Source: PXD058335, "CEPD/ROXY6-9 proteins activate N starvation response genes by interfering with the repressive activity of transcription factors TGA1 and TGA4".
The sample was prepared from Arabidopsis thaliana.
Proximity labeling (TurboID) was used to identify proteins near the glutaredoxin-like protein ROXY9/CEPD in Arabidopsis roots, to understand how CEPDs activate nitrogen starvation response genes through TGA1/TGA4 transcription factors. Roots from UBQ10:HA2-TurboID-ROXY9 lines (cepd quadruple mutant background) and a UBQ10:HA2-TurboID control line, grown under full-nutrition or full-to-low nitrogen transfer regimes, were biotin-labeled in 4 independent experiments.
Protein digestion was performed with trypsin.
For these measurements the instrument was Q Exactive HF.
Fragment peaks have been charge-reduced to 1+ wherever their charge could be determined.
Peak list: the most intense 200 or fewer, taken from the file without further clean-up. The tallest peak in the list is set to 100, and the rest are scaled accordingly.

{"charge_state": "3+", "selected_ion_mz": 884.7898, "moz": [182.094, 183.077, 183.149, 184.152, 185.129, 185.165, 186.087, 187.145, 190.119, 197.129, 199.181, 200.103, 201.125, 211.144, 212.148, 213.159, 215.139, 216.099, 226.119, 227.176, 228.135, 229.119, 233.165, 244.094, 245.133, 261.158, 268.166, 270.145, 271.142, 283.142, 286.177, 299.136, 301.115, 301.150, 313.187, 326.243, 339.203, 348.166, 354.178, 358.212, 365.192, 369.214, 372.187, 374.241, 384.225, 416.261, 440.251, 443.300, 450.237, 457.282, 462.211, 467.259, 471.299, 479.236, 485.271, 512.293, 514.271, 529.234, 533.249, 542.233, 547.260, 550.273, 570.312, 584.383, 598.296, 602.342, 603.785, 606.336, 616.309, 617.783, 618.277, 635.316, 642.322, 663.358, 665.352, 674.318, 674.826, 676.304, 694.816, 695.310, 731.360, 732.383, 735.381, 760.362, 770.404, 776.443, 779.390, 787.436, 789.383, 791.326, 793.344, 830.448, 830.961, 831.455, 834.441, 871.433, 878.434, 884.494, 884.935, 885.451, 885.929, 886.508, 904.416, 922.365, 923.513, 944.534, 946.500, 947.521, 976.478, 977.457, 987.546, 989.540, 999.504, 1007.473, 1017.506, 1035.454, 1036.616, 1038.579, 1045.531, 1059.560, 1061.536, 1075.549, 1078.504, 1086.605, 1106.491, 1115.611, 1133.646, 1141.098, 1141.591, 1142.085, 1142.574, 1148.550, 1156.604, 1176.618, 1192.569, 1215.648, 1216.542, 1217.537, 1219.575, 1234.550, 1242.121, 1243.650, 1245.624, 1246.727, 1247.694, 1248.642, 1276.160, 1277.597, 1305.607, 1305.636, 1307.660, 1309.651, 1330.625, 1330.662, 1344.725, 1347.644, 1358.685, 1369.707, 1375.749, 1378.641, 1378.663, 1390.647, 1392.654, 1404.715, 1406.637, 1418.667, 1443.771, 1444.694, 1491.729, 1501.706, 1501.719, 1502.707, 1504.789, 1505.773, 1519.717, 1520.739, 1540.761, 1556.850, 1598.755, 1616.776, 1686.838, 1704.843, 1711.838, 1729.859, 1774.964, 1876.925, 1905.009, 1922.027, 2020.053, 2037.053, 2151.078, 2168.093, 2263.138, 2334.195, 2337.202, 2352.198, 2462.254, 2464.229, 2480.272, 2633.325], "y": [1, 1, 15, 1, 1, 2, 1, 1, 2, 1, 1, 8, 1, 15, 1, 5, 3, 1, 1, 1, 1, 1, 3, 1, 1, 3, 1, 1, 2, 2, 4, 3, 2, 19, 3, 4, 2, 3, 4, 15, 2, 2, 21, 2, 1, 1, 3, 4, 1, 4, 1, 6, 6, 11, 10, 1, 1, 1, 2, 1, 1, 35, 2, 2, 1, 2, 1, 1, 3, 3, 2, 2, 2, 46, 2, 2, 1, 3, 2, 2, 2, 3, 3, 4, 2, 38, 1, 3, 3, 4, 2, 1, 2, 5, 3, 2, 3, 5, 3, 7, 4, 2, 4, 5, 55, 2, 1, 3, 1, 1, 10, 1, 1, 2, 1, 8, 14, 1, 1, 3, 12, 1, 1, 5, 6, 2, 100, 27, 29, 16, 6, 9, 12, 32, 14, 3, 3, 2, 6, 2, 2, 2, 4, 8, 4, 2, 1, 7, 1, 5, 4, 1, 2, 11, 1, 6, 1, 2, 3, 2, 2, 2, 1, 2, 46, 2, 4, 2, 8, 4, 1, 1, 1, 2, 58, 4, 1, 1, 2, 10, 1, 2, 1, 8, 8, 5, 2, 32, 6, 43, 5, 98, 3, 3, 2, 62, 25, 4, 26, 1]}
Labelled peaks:
365.192	y2
479.236	y3
550.273	y4
663.358	y5
776.443	y6
923.513	y7
1133.646	y9
1246.727	y10
830.961	y13++
1774.964	y14
1922.027	y15
2037.053	y16
2168.093	y17
1141.098	y18++
2352.198	y19
1176.618	y19++
2480.272	y20
1276.160	y21++
301.150	b3
372.187	b4
485.271	b5
616.309	b6
1148.550	b10
1277.597	b11
1406.637	b12
1519.717	b13
760.362	b13++
1616.776	b14
1729.859	b15
1876.925	b16
348.166	y2-NH3
462.211	y3-NH3
533.249	y4-NH3
1905.009	y15-NH3
2151.078	y17-NH3
1075.549	y17-H2O++
2334.195	y19-H2O
2462.254	y20-H2O
283.142	b3-H2O
354.178	b4-H2O
467.259	b5-H2O
598.296	b6-H2O
694.816	b12-H2O++
695.310	b12-NH3++
1501.706	b13-H2O
1598.755	b14-H2O
1711.838	b15-H2O
1378.641	a12
1491.729	a13
183.149	internal-LP-CO
185.129	internal-AL
186.087	internal-AN
199.181	internal-IL-CO
200.103	internal-AQ
211.144	internal-LP
227.176	internal-IL
233.165	internal-LF-CO
245.133	internal-LM
261.158	internal-LF
271.142	internal-AQA
313.187	internal-QAL
358.212	internal-PLF
374.241	internal-LFI
384.225	internal-AQAL
471.299	internal-LPLF
529.234	internal-NREE
547.260	internal-FNRE
584.383	internal-PLFIL
184.152	internal-LP-CO isotope
212.148	internal-LP isotope
1141.591	y18++ isotope
1142.085	y18++ 2nd isotope
1502.707	b13-H2O isotope
Candidate sequences:
- TAQALMDFNREELPLFILANW[Trp->Kynurenin]R | 0.90
Error: -2.0 ppm
Explained intensity: 74%
Bond coverage: 20 of 21
Measured neutral mass: 2651.348 Da